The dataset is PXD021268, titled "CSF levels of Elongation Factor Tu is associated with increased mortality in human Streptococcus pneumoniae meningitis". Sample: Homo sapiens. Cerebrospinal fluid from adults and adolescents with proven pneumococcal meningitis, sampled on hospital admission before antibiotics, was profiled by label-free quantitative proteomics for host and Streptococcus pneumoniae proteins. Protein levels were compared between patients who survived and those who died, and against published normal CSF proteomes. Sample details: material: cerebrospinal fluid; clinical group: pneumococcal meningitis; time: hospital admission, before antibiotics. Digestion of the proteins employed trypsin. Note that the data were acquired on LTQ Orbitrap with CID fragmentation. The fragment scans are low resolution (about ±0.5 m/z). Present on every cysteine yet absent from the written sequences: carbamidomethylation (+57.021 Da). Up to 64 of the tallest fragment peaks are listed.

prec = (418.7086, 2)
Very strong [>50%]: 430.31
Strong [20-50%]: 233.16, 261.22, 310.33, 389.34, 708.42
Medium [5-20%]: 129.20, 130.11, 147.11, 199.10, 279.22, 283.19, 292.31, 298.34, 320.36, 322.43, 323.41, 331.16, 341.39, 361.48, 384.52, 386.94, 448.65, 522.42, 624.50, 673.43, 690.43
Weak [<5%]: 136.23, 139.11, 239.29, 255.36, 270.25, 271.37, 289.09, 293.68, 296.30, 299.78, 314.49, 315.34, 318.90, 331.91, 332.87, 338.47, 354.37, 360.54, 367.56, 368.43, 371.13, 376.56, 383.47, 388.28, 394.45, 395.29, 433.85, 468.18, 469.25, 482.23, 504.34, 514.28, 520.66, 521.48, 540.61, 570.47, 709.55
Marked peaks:
ion	m/z
y6+	708.42
b3+	389.34
y6-H2O+	690.43
b2+	292.31
Imm-Y	136.23
y6+ isotope	709.55
Best hit: KYPSGER
Match confidence: 0.85
Mods: none
Formula: C36H57N11O12
Theoretical neutral mass: 835.4188 Da
Observed mass: 835.403 Da
Termini: one end was not made by the enzyme
Order not shown by the fragments: S4-R7